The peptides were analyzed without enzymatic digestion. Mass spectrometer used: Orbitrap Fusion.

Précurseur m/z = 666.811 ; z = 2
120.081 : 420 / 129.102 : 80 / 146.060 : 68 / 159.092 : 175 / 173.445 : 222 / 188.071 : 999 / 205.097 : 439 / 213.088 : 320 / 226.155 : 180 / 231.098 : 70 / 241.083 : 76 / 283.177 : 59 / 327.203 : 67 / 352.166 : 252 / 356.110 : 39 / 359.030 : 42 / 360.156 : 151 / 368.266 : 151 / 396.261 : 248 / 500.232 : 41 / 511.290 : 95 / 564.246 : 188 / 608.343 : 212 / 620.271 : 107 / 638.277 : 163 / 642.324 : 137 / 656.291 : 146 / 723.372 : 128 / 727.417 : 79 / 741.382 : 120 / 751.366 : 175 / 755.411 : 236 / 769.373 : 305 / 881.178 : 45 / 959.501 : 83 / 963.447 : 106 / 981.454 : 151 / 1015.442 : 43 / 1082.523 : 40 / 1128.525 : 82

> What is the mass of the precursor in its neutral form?
1331.607 Da, calculated as (m/z − 1.00728) × 2.

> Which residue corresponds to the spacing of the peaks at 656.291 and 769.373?
Between the peaks lies a gap of 113.082, matching leucine or isoleucine (L/I), for which the residue mass is 113.084.

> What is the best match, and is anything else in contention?
EEDPKGIPDFW (confidence 99%)

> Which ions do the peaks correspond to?
205.097 y1, 120.081 imm F, 213.088 int DP, 769.373 b7, 352.166 y2, 396.261 int PKGI, 608.343 int PKGIPD, 564.246 y4, 226.155 int PK, 751.366 b7-H2O, 159.092 imm W, 638.277 b6-H2O, 360.156 int PDF, 981.454 b9, 656.291 b6, 741.382 a7, 963.447 b9-H2O, 959.501 y8, 1128.525 b10, 241.083 b2-H2O, 231.098 a2, 283.177 int PKG, 356.110 b3-H2O

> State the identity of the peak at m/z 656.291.
What appears at m/z 656.291 is b6, namely the first 6 residues (EEDPKG), charge 1+.

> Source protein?
Nucleosome assembly protein 1-like 2 (NAP1L2, Q9ULW6), residues 234 to 244.